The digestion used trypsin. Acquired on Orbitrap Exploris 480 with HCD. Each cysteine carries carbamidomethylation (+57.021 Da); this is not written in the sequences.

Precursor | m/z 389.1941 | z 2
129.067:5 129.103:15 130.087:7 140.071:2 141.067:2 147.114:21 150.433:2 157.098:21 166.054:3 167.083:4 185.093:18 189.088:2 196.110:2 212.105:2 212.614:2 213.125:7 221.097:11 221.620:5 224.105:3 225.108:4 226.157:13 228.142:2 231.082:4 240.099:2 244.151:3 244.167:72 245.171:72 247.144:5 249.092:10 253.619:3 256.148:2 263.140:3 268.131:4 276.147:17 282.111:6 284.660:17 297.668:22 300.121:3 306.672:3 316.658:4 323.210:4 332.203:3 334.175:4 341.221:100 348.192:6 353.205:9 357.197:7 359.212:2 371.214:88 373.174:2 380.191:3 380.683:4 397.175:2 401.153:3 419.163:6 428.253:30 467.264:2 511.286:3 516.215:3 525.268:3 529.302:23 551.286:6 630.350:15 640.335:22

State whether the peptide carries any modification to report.
Yes. Mods: oxidation on M1.

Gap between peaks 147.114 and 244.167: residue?
Delta = 97.053; match: proline (P) (residue mass 97.053).

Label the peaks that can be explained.
341.221: y3, 244.167: y2, 428.253: y4, 529.302: y5, 147.114: y1, 185.093: b2-64, 129.103: y1-18, 630.350: y6, 226.157: y2-18, 221.097: a2, 249.092: b2, 130.087: y1-17, 357.197: precursor-64^2, 419.163: b4-18, 231.082: b2-18, 323.210: y3-18, 380.683: precursor-17^2, 380.191: precursor-18^2, 306.672: y6-18^2, 516.215: b5-18, 511.286: y5-18, 373.174: b4-64, 189.088: internal TS, 256.148: y5-18^2

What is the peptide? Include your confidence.
M(ox)TTSPPK
Conf.: 99%

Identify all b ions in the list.
b2.